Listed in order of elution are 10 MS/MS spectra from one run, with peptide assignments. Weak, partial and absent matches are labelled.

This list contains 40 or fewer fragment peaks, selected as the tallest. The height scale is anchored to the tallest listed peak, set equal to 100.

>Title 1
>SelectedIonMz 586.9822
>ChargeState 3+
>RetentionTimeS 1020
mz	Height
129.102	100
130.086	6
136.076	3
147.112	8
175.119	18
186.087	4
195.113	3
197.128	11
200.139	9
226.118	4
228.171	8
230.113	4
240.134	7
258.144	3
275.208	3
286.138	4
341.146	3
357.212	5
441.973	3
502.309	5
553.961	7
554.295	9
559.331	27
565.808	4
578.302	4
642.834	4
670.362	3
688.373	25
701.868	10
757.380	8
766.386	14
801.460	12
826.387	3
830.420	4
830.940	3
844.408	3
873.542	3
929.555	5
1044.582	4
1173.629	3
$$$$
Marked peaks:
m/z 175.119: y_1
m/z 688.373: y_6
m/z 801.460: y_7
m/z 228.171: b_2
m/z 757.380: y_14-NH3 2+
Candidates:
1. KVPAESM[Oxidation]PTLTPAFPR picked at isotope +1 | 0.80
Neutral mass: 1757.925 Da (M+1 peak)

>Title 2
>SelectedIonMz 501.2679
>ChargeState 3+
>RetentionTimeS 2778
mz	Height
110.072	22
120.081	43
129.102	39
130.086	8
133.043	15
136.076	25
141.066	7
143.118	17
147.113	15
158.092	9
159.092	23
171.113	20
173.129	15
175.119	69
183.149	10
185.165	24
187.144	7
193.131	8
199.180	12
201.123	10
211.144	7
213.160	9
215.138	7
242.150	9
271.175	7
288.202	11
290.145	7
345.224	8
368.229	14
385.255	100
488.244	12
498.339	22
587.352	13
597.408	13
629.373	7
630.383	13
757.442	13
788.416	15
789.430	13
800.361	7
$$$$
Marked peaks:
m/z 175.119: y_1
m/z 288.202: y_2
m/z 385.255: y_3
m/z 193.131: y_3 2+
m/z 498.339: y_4
m/z 597.408: y_5
m/z 757.442: y_6
m/z 171.113: b_1
m/z 158.092: y_1-NH3
m/z 271.175: y_2-NH3
m/z 368.229: y_3-NH3
m/z 143.118: a_1
m/z 183.149: int. IP-CO
m/z 185.165: int. VI-CO
m/z 211.144: int. IP
m/z 213.160: int. VI
m/z 133.043: imm C(cam)
Candidates:
1. [Carbamidomethyl]-LGIGMDTC[Carbamidomethyl]VIPLR | 0.55
2. LGIGM[Carbamidomethyl]DTC[Carbamidomethyl]VIPLR | 0.10
The peaks do not settle the modification site.
Neutral mass: 1500.782 Da

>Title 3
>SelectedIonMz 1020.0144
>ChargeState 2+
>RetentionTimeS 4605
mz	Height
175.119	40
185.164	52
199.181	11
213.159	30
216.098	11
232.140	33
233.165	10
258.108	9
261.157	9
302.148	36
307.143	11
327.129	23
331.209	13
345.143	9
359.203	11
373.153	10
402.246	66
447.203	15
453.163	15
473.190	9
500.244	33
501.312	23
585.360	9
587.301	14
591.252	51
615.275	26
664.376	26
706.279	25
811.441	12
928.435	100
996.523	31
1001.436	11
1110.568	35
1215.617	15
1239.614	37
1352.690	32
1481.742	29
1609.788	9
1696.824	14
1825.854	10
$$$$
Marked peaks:
m/z 175.119: y_1
m/z 232.140: y_2
m/z 331.209: y_3
m/z 402.246: y_4
m/z 501.312: y_5
m/z 664.376: y_6
m/z 811.441: y_7
m/z 996.523: y_9
m/z 1110.568: y_10
m/z 1239.614: y_11
m/z 1352.690: y_12
m/z 1481.742: y_13
m/z 1609.788: y_15
m/z 1696.824: y_16
m/z 1825.854: y_17
m/z 213.159: b_2
m/z 185.164: a_2
m/z 216.098: int. SGA
m/z 258.108: int. GAE
m/z 345.143: int. ESGA
Candidates:
1. LVESGAELENGQFYVAVGR picked at isotope +1 | 0.99
Share of listed intensity explained: 54%
Cleavages seen: 15 of 18
Protein match: Doublecortin domain-containing protein 2 (DCDC2, Q9UHG0)
Neutral mass: 2038.014 Da (M+1 peak)

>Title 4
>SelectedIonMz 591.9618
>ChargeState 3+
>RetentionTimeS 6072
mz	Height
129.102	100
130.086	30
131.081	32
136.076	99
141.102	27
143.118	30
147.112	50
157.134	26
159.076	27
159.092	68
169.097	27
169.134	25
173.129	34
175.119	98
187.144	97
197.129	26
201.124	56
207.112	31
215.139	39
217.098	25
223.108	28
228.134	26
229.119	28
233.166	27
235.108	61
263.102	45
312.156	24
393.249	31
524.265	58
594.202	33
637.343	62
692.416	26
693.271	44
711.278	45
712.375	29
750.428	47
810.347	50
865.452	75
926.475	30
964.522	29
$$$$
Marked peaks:
m/z 175.119: y_1
m/z 524.265: y_3
m/z 637.343: y_4
m/z 750.428: y_5
m/z 865.452: y_6
m/z 964.522: y_7
m/z 711.278: b_7
m/z 810.347: b_8
m/z 594.202: b_6-H2O
m/z 693.271: b_7-H2O
m/z 712.375: b_8-H3PO4
m/z 201.124: int. DL-CO
m/z 229.119: int. DL
m/z 136.076: imm Y
m/z 159.092: imm W
Candidates:
1. RGSS[Phospho]GSVVVDLLYWR | 0.45
2. RGS[Phospho]SGSVVVDLLYWR | 0.45
3. RGSSGS[Phospho]VVVDLLYWR | 0.05
The peaks do not settle the modification site.
Protein match: Isoform B of Reticulon-4 (RTN4, Q9NQC3-2)
Neutral mass: 1772.864 Da

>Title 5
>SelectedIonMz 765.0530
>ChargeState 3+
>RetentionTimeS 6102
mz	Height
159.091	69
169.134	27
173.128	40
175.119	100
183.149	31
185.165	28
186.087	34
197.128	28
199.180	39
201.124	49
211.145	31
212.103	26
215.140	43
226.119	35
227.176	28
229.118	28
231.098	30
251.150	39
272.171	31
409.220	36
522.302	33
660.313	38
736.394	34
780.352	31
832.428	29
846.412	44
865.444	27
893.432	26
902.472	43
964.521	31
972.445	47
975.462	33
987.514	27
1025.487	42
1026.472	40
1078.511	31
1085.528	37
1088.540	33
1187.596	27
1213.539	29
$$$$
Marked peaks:
m/z 175.119: y_1
m/z 272.171: y_2
m/z 660.313: y_5
m/z 846.412: y_7
m/z 975.462: y_8
m/z 1088.540: y_9
m/z 186.087: b_2
Candidates:
1. NAEQVSFNTIVIESVVEC[Carbamidomethyl]PR picked at isotope +2 | 0.85
Share of listed intensity explained: 22%
Cleavages seen: 7 of 19
Protein match: Teneurin-3 (TENM3, Q9P273)
Neutral mass: 2292.137 Da (M+2 peak)

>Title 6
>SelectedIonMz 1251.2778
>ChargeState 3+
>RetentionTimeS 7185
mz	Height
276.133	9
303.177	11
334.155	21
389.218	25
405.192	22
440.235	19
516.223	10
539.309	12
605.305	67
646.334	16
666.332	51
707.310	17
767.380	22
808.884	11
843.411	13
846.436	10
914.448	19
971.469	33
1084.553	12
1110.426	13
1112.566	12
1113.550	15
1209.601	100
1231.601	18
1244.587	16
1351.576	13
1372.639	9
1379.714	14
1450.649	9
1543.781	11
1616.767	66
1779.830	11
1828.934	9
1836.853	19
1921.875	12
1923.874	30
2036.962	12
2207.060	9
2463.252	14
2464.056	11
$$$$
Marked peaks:
m/z 303.177: y_2
m/z 440.235: y_3
m/z 666.332: y_5
m/z 767.380: y_6
m/z 914.448: y_7
m/z 971.469: y_8
m/z 1084.553: y_9
m/z 1244.587: y_10
m/z 1372.639: y_11
m/z 1616.767: y_13
m/z 808.884: y_13 2+
m/z 1779.830: y_14
m/z 1836.853: y_15
m/z 1923.874: y_16
m/z 2036.962: y_17
m/z 2207.060: y_19
m/z 1231.601: y_22 2+
m/z 389.218: b_3
m/z 646.334: b_5
m/z 276.133: int. QF
m/z 334.155: int. FW
m/z 405.192: int. FWA
Candidates:
1. LQFWAVTAENEPSAGLLSGYPFQC[Carbamidomethyl]LGFTPEHQR picked at isotope +1 | 0.85
2. LQFWAVTAEN[Deamidated]EPSAGLLSGYPFQC[Carbamidomethyl]LGFTPEHQR | 0.05
The extra dalton could be deamidation or an isotope peak.
Share of listed intensity explained: 56%
Cleavages seen: 18 of 32
Protein match: Lysosomal acid glucosylceramidase (GBA1, P04062)
Neutral mass: 3750.812 Da (M+1 peak)

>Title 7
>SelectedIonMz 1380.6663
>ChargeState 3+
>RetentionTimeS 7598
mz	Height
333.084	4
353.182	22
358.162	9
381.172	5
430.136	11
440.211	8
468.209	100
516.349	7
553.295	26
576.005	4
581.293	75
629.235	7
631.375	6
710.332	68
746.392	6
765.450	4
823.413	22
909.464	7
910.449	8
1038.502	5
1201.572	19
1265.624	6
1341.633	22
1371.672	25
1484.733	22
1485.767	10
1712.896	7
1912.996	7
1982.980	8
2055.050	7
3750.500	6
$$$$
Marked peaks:
m/z 516.349: y_4
m/z 631.375: y_5
m/z 746.392: y_6
m/z 909.464: y_7
m/z 1038.502: y_8
m/z 1201.572: y_9
m/z 1371.672: y_11
m/z 1982.980: y_18
m/z 1341.633: y_25 2+
m/z 353.182: b_3-NH3
m/z 468.209: b_4-NH3
m/z 581.293: b_5-NH3
m/z 710.332: b_6-NH3
m/z 823.413: b_7-NH3
m/z 910.449: b_8-NH3
m/z 333.084: int. C[Carbamidomethyl]GD
m/z 358.162: int. DLE
m/z 430.136: int. DPC[Carbamidomethyl]G
m/z 629.235: int. PC[Carbamidomethyl]GDAQ
Candidates:
1. QIQDLELSSVEVDPC[Carbamidomethyl]GDAQAAAEGAVLGLYEYDDLKQK picked at isotope +2 | 0.40
2. Q[Deamidated]IQDLELSSVEVDPC[Carbamidomethyl]GDAQAAAEGAVLGLYEYDDLKQK picked at isotope +1 | 0.20
The extra dalton could be deamidation or an isotope peak.
Neutral mass: 4138.977 Da (M+2 peak)

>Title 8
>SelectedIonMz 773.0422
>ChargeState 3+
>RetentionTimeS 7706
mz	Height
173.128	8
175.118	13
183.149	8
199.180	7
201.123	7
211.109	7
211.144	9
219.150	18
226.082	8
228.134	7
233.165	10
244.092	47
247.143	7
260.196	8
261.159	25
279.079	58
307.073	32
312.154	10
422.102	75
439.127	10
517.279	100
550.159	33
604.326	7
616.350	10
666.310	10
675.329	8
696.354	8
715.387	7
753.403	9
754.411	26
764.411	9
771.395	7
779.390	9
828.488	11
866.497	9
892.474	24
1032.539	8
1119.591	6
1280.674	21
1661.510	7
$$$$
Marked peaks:
m/z 260.196: y_2
m/z 517.279: y_4
m/z 616.350: y_5
m/z 753.403: y_6
m/z 866.497: y_7
m/z 1280.674: y_10
m/z 754.411: y_12 2+
m/z 307.073: b_2
m/z 422.102: b_3
m/z 550.159: b_4
m/z 696.354: y_11-NH3 2+
m/z 279.079: a_2
m/z 219.150: int. FV-CO
m/z 228.134: int. VQ
m/z 233.165: int. LF-CO
m/z 244.092: int. DQ
m/z 247.143: int. FV
m/z 261.159: int. LF
Candidates:
1. C[Pyro-carbamidomethyl]YDQLFVQWDLLHVPC[Carbamidomethyl]LK | 0.75
Neutral mass: 2316.105 Da

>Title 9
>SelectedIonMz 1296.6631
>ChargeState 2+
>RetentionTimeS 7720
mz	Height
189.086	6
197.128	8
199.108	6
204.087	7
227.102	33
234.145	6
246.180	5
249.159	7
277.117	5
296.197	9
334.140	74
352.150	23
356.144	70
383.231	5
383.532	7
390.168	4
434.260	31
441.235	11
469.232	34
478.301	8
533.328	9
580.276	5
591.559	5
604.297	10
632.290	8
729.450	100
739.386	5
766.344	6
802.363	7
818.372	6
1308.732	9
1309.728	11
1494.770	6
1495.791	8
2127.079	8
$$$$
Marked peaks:
m/z 234.145: y_2
m/z 434.260: y_4
m/z 533.328: y_5
m/z 729.450: y_7
m/z 1308.732: y_12
m/z 189.086: b_2
m/z 352.150: b_3
m/z 739.386: y_13-NH3 2+
m/z 334.140: b_3-H2O
m/z 802.363: b_7-H2O
m/z 197.128: int. VP
m/z 199.108: int. PE-CO
m/z 227.102: int. PE
m/z 277.117: int. FE
m/z 296.197: int. VPV
m/z 356.144: int. PEE
m/z 383.231: int. PVVS
m/z 469.232: int. IPEE
m/z 632.290: int. PEEIY
m/z 818.372: int. PEEIYW
m/z 1309.728: y_12 isotope
Candidates:
1. TSYIPEEIYWGFEFVPVVSLSK picked at isotope +2 | 0.90
Share of listed intensity explained: 83%
Cleavages seen: 7 of 21
Protein match: ATP-sensitive inward rectifier potassium channel 15 (KCNJ15, Q99712)
Neutral mass: 2591.312 Da (M+2 peak)

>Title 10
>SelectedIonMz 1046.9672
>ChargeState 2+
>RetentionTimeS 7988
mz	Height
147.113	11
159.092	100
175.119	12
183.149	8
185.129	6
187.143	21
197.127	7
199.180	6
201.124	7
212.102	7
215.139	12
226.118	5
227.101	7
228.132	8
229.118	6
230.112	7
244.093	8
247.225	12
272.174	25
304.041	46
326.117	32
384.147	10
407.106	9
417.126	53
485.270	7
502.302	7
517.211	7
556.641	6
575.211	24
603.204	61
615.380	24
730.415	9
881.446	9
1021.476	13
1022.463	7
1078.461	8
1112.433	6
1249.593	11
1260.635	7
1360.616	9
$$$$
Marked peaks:
m/z 147.113: y_1
m/z 502.302: y_4
m/z 615.380: y_5
m/z 730.415: y_6
m/z 1021.476: y_8
m/z 1249.593: y_10
m/z 304.041: b_2
m/z 417.126: b_3
m/z 603.204: b_4
m/z 485.270: y_4-NH3
m/z 1360.616: y_11-NH3
m/z 575.211: a_4
m/z 201.124: int. DL-CO
m/z 228.132: int. NL
m/z 229.118: int. DL
m/z 244.093: int. QD
m/z 407.106: int. C[Carbamidomethyl]MD
m/z 159.092: imm W
Candidates:
1. C[Pyro-carbamidomethyl]C[Carbamidomethyl]LWIQDLC[Carbamidomethyl]MDLQNLK | 0.90
Share of listed intensity explained: 64%
Cleavages seen: 9 of 15
Protein match: Adenylosuccinate lyase (ADSL, P30566)
Neutral mass: 2091.920 Da

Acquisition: The origin of the sample is Homo sapiens. The study examines how stable lentiviral overexpression of HDAC5 changes the proteome of four urothelial carcinoma cell lines (RT112, VM-Cub-1, SW1710, UM-UC-3), each compared with its vector-only control. A benign immortalized urothelial cell line (HBLAK) with vector only was included as a non-cancerous reference. Cells lysed in urea/thiourea/CHAPS buffer, proteins stacked in acrylamide gel, in-gel trypsin digestion; label-free LC-MS on Ultimate 3000 RSLC with 2 h gradient and Q Exactive Plus, data-dependent top10; MaxQuant LFQ. Experimental condition: strain: SW1710; material: cultured cells; genotype: HDAC5 overexpression (lentiviral); health: urothelial carcinoma; medium: DMEM GlutaMAX with 10% fetal calf serum. enzyme=trypsin. Precursor fragmentation: HCD.